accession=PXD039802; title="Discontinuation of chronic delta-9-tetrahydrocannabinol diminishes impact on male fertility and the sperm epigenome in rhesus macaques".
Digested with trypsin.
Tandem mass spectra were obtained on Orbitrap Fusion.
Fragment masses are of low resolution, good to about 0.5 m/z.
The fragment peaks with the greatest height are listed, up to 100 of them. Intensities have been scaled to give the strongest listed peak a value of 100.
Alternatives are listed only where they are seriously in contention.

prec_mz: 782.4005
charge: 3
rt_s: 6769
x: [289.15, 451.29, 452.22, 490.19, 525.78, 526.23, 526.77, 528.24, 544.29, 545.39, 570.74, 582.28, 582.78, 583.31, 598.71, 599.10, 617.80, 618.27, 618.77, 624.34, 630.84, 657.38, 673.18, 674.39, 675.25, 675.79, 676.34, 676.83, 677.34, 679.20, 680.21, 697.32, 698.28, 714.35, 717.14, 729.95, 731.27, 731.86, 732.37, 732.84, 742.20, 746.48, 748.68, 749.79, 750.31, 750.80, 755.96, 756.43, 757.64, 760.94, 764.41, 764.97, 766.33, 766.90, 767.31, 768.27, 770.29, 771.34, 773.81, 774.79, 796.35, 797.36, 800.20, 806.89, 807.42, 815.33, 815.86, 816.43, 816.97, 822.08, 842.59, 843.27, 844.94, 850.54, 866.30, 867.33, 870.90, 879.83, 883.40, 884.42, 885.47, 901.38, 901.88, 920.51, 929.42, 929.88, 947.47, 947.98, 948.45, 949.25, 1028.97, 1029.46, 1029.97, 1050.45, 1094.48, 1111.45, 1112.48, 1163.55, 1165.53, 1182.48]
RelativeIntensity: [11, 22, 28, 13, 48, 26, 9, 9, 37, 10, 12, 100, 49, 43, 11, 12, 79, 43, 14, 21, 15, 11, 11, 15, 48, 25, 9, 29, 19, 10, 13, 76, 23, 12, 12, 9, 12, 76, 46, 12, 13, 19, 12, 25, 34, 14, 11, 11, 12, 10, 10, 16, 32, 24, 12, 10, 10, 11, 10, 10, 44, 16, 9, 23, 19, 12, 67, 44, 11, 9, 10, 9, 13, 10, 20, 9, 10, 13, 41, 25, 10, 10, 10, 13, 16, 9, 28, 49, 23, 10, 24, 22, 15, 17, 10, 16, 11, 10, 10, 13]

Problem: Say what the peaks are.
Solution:
y2: 289.15
y3: 452.22
y5: 697.32
y6: 796.35
y7: 883.40
y9: 1111.45
y10: 1182.48
b3: 624.34
b5: 850.54
b7: 1050.45
b8: 1163.55
b9++: 617.80
b10++: 675.25
b11++: 731.86
b15++: 947.98
b16++: 1028.97
b12-H2O++: 766.33
b13-H2O++: 815.86
y5 M+1: 698.28
y6 M+1: 797.36
y7 M+1: 884.42
y9 M+1: 1112.48

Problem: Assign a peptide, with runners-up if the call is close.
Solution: (tmtpro)-ATFPEEAIADLSVNMYNR
Chance of being right: 0.99